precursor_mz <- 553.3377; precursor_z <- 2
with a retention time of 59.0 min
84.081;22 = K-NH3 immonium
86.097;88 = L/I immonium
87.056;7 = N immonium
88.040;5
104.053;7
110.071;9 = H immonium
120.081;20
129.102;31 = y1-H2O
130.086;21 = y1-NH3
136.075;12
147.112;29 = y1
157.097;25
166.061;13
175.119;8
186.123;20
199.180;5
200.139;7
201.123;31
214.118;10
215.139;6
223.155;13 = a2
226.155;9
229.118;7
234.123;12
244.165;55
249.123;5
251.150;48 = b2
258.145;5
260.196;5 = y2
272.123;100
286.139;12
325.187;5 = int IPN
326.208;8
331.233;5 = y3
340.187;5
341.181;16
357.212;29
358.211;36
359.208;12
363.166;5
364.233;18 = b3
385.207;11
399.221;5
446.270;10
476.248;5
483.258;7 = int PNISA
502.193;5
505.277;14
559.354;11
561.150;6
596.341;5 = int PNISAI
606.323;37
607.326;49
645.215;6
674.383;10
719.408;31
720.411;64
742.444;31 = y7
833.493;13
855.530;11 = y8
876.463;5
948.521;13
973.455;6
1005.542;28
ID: IHIPNISAIK (0.99)
Modified residues: none
Share of listed intensity explained: 30%
Bonds covered: 5 of 9
Observed mass: 1104.661 Da
Order not shown by the fragments: I1-H2, P4-S7
Further peaks fit a co-eluting peptide: VGDIITFNPK (2+, m/z 552.31): b2 157.10, y2 244.17, b3 272.12, b4 385.21, y4 505.28, y5 606.32, y6 719.41

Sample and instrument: Derived from Segatella baroniae B14. For digestion, trypsin was used. MS2 spectra: HCD, acquired on Q Exactive HF.